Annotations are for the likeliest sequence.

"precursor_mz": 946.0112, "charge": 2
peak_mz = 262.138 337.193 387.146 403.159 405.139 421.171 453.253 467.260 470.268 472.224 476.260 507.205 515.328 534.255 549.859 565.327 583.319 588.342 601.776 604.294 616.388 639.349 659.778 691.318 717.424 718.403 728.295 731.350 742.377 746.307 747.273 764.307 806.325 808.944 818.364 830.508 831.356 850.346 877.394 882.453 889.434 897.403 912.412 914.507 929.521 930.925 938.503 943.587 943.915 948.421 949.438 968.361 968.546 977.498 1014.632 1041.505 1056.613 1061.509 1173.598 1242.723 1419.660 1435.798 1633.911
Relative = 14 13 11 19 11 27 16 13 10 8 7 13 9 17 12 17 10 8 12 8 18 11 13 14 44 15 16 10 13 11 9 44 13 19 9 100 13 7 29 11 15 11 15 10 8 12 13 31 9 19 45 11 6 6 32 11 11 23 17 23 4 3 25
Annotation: y8 830.508 | b6 764.307 | y7 717.424 | y10 1014.632 | y9 943.587 | b7 877.394 | b3 421.171 | y15 1633.911 | y12 1242.723 | b9 1061.509 | b8 948.421 | b3-H2O 403.159 | y15-NH3++ 808.944 | b4 534.255 | internal YLDD 507.205 | b6-H2O 746.307 | b6-NH3 747.273
Sequences that fit: {"[Acetyl]-SQYLDDIAILTGATVIR": "strong"}
Formula: C84H139N21O28; Calculated monoisotopic mass: 1890.0098 Da; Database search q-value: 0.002; Precursor neutral mass: 1890.008 Da; Order taken from the database: S1-Q2, T11-R17

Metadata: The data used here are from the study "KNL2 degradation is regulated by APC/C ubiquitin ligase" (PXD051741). Species of origin: Arabidopsis thaliana. The sample: extract: IgG bead affinity purification, in-gel tryptic digest. Digestion enzyme: trypsin. Acquisition was done on maXis.